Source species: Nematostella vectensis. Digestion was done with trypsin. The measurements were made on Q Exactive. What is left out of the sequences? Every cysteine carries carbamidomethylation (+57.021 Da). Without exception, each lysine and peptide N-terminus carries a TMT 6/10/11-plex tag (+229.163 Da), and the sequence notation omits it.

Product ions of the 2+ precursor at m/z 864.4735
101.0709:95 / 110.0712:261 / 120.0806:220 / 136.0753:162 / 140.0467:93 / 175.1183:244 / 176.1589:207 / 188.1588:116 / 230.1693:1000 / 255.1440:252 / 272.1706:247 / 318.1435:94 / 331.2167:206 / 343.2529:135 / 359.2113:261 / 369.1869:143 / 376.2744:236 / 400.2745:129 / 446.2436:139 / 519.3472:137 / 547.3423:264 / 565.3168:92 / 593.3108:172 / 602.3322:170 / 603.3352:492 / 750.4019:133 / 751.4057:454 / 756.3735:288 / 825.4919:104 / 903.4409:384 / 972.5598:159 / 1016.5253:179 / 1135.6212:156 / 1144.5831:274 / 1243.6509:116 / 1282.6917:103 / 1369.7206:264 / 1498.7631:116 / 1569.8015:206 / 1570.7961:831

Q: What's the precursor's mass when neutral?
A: Multiplying (m/z − 1.00728) by 2 gives a neutral mass of 1726.932 Da.

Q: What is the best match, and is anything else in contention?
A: ESFYFIQVVNPR
P(correct): 99%
Alternative assignments: -

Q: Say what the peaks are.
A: imm(Q) 101.07; imm(F) 120.08; imm(Y) 136.08; y1 175.12; cleaved tag 230.17; y2-NH3 255.14; y2 272.17; a1 331.22; b1 359.21; y3-NH3 369.19; b2 446.24; a3 565.32; b3 593.31; b4 756.37; y7 825.49; b5 903.44; y8 972.56; b6 1016.53; y9 1135.62; b7 1144.58; b8 1243.65; y10 1282.69; y11 1369.72

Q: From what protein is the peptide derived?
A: Calcineurin-like phosphoesterase domain-containing protein (NEMVEDRAFT_v1g35673, A7S087), residues 26 to 37.

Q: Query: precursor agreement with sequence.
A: Error +4.6 ppm vs. calculated m/z 864.4695.

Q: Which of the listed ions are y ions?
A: y1, y2, y7, y8, y9, y10 and y11.